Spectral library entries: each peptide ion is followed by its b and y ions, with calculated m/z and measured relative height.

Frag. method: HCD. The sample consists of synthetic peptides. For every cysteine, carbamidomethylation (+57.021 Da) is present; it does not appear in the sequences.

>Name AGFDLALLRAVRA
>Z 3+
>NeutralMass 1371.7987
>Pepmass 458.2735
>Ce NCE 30
#Peak m/z	Intensity	Annotation
129.07	7	b2+
276.13	1	b3+
391.16	2	b4+
399.77	10	y7++
416.26	2	y4+
435.29	27	y8++
491.83	64	y9++
549.34	100	y10++
622.88	44	y11++
642.38	2	b12++
651.39	75	y12++

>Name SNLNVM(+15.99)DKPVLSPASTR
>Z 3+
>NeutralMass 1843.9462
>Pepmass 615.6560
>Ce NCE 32
#Peak m/z	Intensity	Annotation
175.12	8	y1+
202.08	100	b2+
266.15	40	y5++
276.17	3	y2+
309.66	11	y6++
315.17	13	b3+
363.20	8	y3+
429.21	7	b4+
434.24	15	y4+
464.27	7	y9++
508.25	1	b9++
528.31	9	y10++
531.29	88	y5+
585.83	4	y11++
618.32	69	y6+
659.35	22	y12++
708.88	21	y13++
731.40	45	y7+
765.90	31	y14++
822.44	21	y15++
830.47	9	y8+
918.43	2	b8+
927.53	88	y9+
1055.62	5	y10+
1114.56	3	b10+
1170.65	6	y11+

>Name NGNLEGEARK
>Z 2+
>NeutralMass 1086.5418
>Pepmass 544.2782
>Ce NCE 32
#Peak m/z	Intensity	Annotation
147.11	7	y1+
172.07	35	b2+
286.11	47	b3+
303.21	3	y2+
345.18	2	y6++
374.25	24	y3+
399.20	16	b4+
401.72	8	y7++
458.75	14	y8++
471.23	2	b9++
487.26	27	y9++
503.29	7	y4+
528.24	3	b5+
560.32	87	y5+
689.36	100	y6+
802.44	55	y7+
916.48	14	y8+
941.44	4	b9+
973.51	6	y9+

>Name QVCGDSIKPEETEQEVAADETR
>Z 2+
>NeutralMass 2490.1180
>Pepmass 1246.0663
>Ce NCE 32
#Peak m/z	Intensity	Annotation
175.12	5	y1+
228.13	5	b2+
276.17	17	y2+
388.16	5	b3+
405.21	27	y3+
445.19	3	b4+
520.24	6	y4+
560.21	6	b5+
591.27	9	y5+
647.25	8	b6+
662.31	19	y6+
760.33	8	b7+
761.38	10	y7+
802.36	3	y14++
866.41	17	y15++
888.42	4	b8+
890.42	6	y8+
966.46	9	y17++
1018.48	6	y9+
1023.98	3	y18++
1052.49	4	y19++
1132.50	12	y20++
1147.52	8	y10+
1182.04	3	y21++
1248.57	13	y11+
1377.61	6	y12+
1473.65	3	b13+
1506.66	5	y13+
1603.71	100	y14+
1731.80	22	y15+
1829.82	4	b16+
1844.89	3	y16+
1931.92	5	y17+

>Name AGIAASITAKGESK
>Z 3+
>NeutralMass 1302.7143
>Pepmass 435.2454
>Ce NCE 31
#Peak m/z	Intensity	Annotation
129.07	12	b2+
147.11	34	y1+
234.14	31	y2+
242.15	31	b3+
310.17	1	y6++
313.19	9	b4+
360.70	12	y7++
417.24	11	y8++
420.21	17	y4+
460.76	52	y9++
496.27	60	y10++
531.79	100	y11++
548.30	15	y5+
579.31	5	b13++
588.34	7	y12++
616.85	12	y13++
619.34	21	y6+
685.39	1	b8+
720.39	59	y7+
833.47	12	y8+
920.50	21	y9+
991.54	7	y10+
1062.58	6	y11+

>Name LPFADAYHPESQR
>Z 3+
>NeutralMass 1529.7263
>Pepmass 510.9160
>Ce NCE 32
#Peak m/z	Intensity	Annotation
175.12	8	y1+
211.14	9	b2+
303.18	1	y2+
308.66	22	y5++
358.21	2	b3+
377.19	16	y6++
390.21	10	y3+
458.72	5	y7++
494.24	15	y8++
519.25	6	y4+
551.75	22	y9++
587.27	77	y10++
615.31	1	b6+
616.30	100	y5+
660.80	85	y11++
709.33	24	y12++
753.36	24	y6+
778.38	2	b7+
916.43	9	y7+
987.46	4	y8+
1102.49	5	y9+
1173.53	3	y10+

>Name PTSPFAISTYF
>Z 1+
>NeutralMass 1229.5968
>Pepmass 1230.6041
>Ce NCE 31
#Peak m/z	Intensity	Annotation
199.11	8	b2+
286.14	35	b3+
329.15	8	y2+
530.26	25	b5+
601.30	100	b6+
714.38	54	b7+
801.41	9	b8+
945.47	12	y8+

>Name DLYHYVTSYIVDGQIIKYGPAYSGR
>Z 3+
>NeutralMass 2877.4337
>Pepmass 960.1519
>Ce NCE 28
#Peak m/z	Intensity	Annotation
175.12	5	y1+
229.12	11	b2+
319.17	5	y3+
499.76	21	y9++
529.24	63	b4+
556.30	16	y10++
612.84	5	y11++
628.30	11	b10++
650.33	26	y6+
677.84	11	b11++
692.30	53	b5+
705.38	53	y13++
707.35	79	y7+
762.89	11	y14++
763.86	5	b13++
791.37	37	b6+
812.43	11	y15++
868.97	16	y16++
870.41	100	y8+
884.43	26	b15++
892.42	11	b7+
950.50	16	y17++
979.45	11	b8+
994.02	21	y18++
998.51	58	y9+
1044.54	53	y19++
1086.55	5	b18++
1094.08	79	y20++
1111.59	53	y10+
1142.52	16	b9+
1175.61	68	y21++
1224.67	16	y11+
1244.14	21	y22++
1255.60	26	b10+
1354.67	16	b11+
1409.75	16	y13+
1469.69	16	b12+
1524.78	16	y14+
1526.72	11	b13+
1623.85	11	y15+
1654.77	11	b14+

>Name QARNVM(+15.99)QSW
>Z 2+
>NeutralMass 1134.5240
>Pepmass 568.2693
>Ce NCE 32
#Peak m/z	Intensity	Annotation
200.10	4	b2+
205.10	95	y1+
285.16	11	b5++
292.13	74	y2+
356.20	8	b3+
358.68	28	b6++
420.19	4	y3+
422.71	14	b7++
466.22	14	b8++
470.25	14	b4+
567.22	3	y4+
569.32	45	b5+
716.35	100	b6+
844.41	49	b7+
931.44	42	b8+
936.44	7	y7+
1007.47	3	y8+

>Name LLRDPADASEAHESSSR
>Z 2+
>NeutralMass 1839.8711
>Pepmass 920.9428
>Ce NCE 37
#Peak m/z	Intensity	Annotation
175.12	31	y1+
383.28	20	b3+
436.22	31	y4+
498.30	88	b4+
702.32	20	y6+
703.34	27	b13++
773.35	25	y7+
781.42	78	b7+
989.43	16	y9+
1060.47	100	y10+
1068.53	24	b10+
1139.57	25	b11+
1343.58	76	y13+
1458.61	14	y14+

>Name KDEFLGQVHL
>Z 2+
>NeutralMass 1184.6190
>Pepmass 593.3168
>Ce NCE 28
#Peak m/z	Intensity	Annotation
244.13	21	b2+
269.16	100	y2+
368.23	14	y3+
373.17	14	b3+
520.24	7	b4+
527.77	86	b9++
553.31	57	y5+
633.32	21	b5+
666.39	29	y6+
813.46	29	y7+
818.40	21	b7+
917.47	71	b8+
942.50	29	y8+
1057.53	50	y9+

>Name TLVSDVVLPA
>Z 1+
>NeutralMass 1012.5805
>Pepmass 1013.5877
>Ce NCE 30
#Peak m/z	Intensity	Annotation
187.11	38	y2+
215.14	24	b2+
300.19	12	y3+
314.21	31	b3+
516.27	67	b5+
613.36	13	y6+
615.33	100	b6+
714.40	60	b7+

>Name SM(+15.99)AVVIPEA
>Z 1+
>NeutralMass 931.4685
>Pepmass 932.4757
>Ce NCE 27
#Peak m/z	Intensity	Annotation
235.07	8	b2+
306.11	20	b3+
316.15	34	y3+
405.18	58	b4+
429.23	20	y4+
504.25	100	b5+
528.30	1	y5+
617.33	52	b6+